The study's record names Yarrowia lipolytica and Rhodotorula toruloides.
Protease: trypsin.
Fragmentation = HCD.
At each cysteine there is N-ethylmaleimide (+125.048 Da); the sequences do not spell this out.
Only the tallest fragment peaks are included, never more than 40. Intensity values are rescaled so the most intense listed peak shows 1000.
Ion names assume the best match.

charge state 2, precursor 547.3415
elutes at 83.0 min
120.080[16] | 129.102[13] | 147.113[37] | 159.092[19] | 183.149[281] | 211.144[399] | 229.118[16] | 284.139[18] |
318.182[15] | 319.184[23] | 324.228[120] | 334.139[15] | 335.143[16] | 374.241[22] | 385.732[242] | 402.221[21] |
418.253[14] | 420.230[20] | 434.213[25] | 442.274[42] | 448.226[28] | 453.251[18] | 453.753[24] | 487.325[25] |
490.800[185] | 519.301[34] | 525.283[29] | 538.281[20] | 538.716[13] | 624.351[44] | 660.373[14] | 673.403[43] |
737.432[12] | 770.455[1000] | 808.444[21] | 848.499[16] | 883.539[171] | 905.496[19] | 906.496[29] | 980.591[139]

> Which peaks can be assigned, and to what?
y1 = 147.113, y3 = 374.241, y4 = 487.325, y5 = 673.403, y6 = 770.455, y6++ = 385.732, y7 = 883.539, y7++ = 442.274, y8 = 980.591, y8++ = 490.800, b2 = 211.144, b3 = 324.228, b7 = 848.499, y1-H2O = 129.102, a2 = 183.149, internal-PW = 284.139, internal-PWLQ = 525.283, internal-PWLQV = 624.351, immonium W = 159.092

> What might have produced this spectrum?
{"IPIPWLQVK": "99%"}

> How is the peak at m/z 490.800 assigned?
You are looking at y8++ at m/z 490.800, which corresponds to the last 8 residues (PIPWLQVK), charge 2+.

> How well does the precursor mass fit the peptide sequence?
Error in ppm: -1.0 (calculated m/z 547.3421).

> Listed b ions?
b2, b3 and b7.

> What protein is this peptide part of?
AP-2 complex subunit alpha (FGENESH: predicted gene_8.380, A0A0K3CG15, Rhodotorula toruloides), residues 246 to 254 (not unique: other genes encoding it, 2).